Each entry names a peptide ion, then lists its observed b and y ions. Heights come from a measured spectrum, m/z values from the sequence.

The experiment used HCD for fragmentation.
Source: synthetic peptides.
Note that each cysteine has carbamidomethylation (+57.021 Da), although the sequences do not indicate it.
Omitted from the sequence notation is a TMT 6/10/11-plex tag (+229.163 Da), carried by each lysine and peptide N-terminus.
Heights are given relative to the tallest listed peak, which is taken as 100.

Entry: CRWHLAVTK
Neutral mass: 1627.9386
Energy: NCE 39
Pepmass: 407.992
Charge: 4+
mz;Relative;ion
239.165;1;y(2)^2+
273.655;5;b(2)^2+
290.485;4;b(4)^3+
366.694;3;b(3)^2+
376.276;36;y(1)
435.224;100;b(4)^2+
477.323;48;y(2)
491.766;28;b(5)^2+
527.284;22;b(6)^2+
546.302;2;b(2)
576.392;8;y(3)
576.819;1;b(7)^2+
647.429;2;y(4)
732.381;2;b(3)
869.440;3;b(4)

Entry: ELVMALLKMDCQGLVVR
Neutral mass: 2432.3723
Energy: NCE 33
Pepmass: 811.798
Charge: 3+
mz;Relative;ion
175.119;52;y(1)
274.187;7;y(2)
359.213;55;b(1)
373.256;8;y(3)
472.297;43;b(2)
486.340;3;y(4)
543.361;16;y(5)
571.365;49;b(3)
671.420;6;y(6)
678.938;43;b(8)^2+
702.406;32;b(4)
717.892;17;y(10)^2+
744.458;16;b(9)^2+
773.443;42;b(5)
774.434;32;y(11)^2+
801.972;72;b(10)^2+
830.976;12;y(12)^2+
831.451;100;y(7)
866.494;14;y(13)^2+
881.987;13;b(11)^2+
886.527;34;b(6)
932.014;32;y(14)^2+
946.016;10;b(12)^2+
946.477;26;y(8)
974.527;37;b(13)^2+
981.549;23;y(15)^2+
999.611;17;b(7)
1031.069;29;b(14)^2+
1038.091;26;y(16)^2+
1077.518;32;y(9)
1080.603;19;b(15)^2+
1130.138;20;b(16)^2+
1434.776;14;y(10)
1547.860;7;y(11)
1660.944;4;y(12)
1731.981;4;y(13)
1863.022;3;y(14)

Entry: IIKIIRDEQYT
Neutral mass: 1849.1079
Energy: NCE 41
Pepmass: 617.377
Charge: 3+
mz;Relative;ion
120.066;31;y(1)
283.129;22;y(2)
343.254;67;b(1)
407.302;67;b(3)^2+
456.338;31;b(2)
463.844;100;b(4)^2+
520.386;84;b(5)^2+
598.436;5;b(6)^2+
655.950;20;b(7)^2+
720.471;53;b(8)^2+
754.438;33;y(10)^2+
784.500;25;b(9)^2+
811.358;5;y(6)
813.596;5;b(3)
924.442;18;y(7)
926.680;5;b(4)
1037.526;16;y(8)

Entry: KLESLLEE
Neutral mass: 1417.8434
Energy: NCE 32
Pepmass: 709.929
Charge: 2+
mz;Relative;ion
148.060;3;y(1)
277.103;4;y(2)
390.187;3;y(3)
458.797;34;b(4)^2+
515.339;89;b(5)^2+
571.881;89;b(6)^2+
587.428;5;b(1)
636.402;100;b(7)^2+
700.512;2;b(2)
829.555;4;b(3)
916.587;5;b(4)
1029.671;8;b(5)
1142.755;5;b(6)

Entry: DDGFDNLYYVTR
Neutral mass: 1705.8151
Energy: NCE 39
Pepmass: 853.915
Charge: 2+
mz;Relative;ion
175.119;82;y(1)
276.167;22;y(2)
345.197;55;b(1)
375.235;15;y(3)
460.224;100;b(2)
517.246;22;b(3)
538.298;20;y(4)
664.314;23;b(4)
701.362;17;y(5)
779.341;86;b(5)
814.446;11;y(6)
893.384;100;b(6)
928.489;95;y(7)
1006.468;68;b(7)
1043.516;11;y(8)
1169.531;38;b(8)
1190.584;5;y(9)
1247.605;63;y(10)
1332.595;12;b(9)
1362.632;26;y(11)
1431.663;3;b(10)
1532.711;6;b(11)

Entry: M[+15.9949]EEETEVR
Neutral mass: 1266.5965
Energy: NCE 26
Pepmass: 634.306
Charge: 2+
mz;Relative;ion
175.119;19;y(1)
274.187;100;y(2)
377.206;4;b(1)
403.230;2;y(3)
504.278;17;y(4)
506.248;4;b(2)
633.320;8;y(5)
762.363;6;y(6)
764.333;14;b(4)
865.381;5;b(5)
891.405;5;y(7)
994.424;72;b(6)
1093.492;12;b(7)

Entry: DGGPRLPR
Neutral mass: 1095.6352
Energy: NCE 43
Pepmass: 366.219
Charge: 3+
mz;Relative;ion
136.589;2;y(2)^2+
175.119;100;y(1)
193.132;6;y(3)^2+
272.172;68;y(2)
319.708;2;y(5)^2+
345.197;60;b(1)
348.219;2;y(6)^2+
356.701;35;b(5)^2+
376.730;23;y(7)^2+
385.256;34;y(3)
402.219;65;b(2)
413.243;2;b(6)^2+
459.240;96;b(3)
556.293;3;b(4)

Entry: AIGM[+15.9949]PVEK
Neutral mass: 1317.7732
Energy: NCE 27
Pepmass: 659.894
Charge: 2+
mz;Relative;ion
301.207;61;b(1)
376.276;61;y(1)
414.291;81;b(2)
471.313;19;b(3)
505.318;22;y(2)
509.794;8;y(7)^2+
618.348;80;b(4)
701.440;100;y(4)
814.469;10;b(6)
905.496;23;y(6)
943.512;13;b(7)
1018.580;15;y(7)

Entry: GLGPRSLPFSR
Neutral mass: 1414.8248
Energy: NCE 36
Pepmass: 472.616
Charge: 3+
mz;Relative;ion
175.119;100;y(1)
253.640;22;y(4)^2+
262.151;7;y(2)
287.192;8;b(1)
355.729;27;b(5)^2+
399.245;18;b(6)^2+
400.276;25;b(2)
409.219;12;y(3)
455.787;61;b(7)^2+
457.297;70;b(3)
480.275;5;y(8)^2+
504.314;15;b(8)^2+
506.272;99;y(4)
508.785;7;y(9)^2+
554.350;4;b(4)
565.327;8;y(10)^2+
577.848;36;b(9)^2+
619.356;17;y(5)
621.364;32;b(10)^2+
706.388;35;y(6)

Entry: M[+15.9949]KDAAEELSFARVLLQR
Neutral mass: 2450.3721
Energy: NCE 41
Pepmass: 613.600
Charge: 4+
mz;Relative;ion
175.119;100;y(1)
303.178;9;y(2)
416.262;18;y(3)
425.249;12;b(3)^2+
428.280;6;y(7)^2+
460.767;5;b(4)^2+
496.286;8;b(5)^2+
501.814;6;y(8)^2+
545.330;8;y(9)^2+
560.807;14;b(6)^2+
601.872;46;y(10)^2+
625.329;26;b(7)^2+
628.414;35;y(5)
641.685;3;b(13)^3+
666.393;23;y(11)^2+
679.380;9;b(14)^3+
681.871;6;b(8)^2+
692.399;55;y(16)^3+
725.387;6;b(9)^2+
730.915;6;y(12)^2+
766.433;28;y(13)^2+
801.952;86;y(14)^2+
859.465;18;y(15)^2+

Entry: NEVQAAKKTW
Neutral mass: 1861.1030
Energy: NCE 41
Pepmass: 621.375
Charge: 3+
mz;Relative;ion
205.097;2;y(1)
306.145;2;y(2)
344.213;42;b(1)
473.256;100;b(2)
510.834;5;y(4)^2+
546.352;7;y(5)^2+
572.324;52;b(3)
581.871;13;y(6)^2+
600.361;19;b(7)^2+
645.900;15;y(7)^2+
663.403;26;y(3)
695.435;15;y(8)^2+
700.383;44;b(4)
759.956;23;y(9)^2+
771.420;32;b(5)
829.514;3;b(9)^2+
842.457;21;b(6)
1020.661;6;y(4)
1091.698;7;y(5)
1162.735;9;y(6)
1199.715;2;b(7)
1290.793;6;y(7)